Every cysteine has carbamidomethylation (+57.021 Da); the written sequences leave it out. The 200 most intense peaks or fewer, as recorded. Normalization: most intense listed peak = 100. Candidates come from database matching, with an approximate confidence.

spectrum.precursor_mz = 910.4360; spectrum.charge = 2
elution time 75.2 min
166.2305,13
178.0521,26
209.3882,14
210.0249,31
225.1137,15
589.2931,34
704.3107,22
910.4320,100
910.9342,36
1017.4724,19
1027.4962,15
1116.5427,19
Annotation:
* 910.4320 = prec++
* 910.9342 = prec++ M+1
* 589.2931 = y5
* 704.3107 = y6
* 1116.5427 = b9
* 1017.4724 = b8
* 1027.4962 = y9-NH3
Best candidate: KPCQFDQIVDAQNEK
Probability: 60%
Alternative assignments: -

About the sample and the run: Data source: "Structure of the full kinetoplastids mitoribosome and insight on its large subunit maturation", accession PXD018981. The study covers Leishmania tarentolae and Trypanosoma cruzi cruzi. Proteolysis: trypsin. Run on Q Exactive.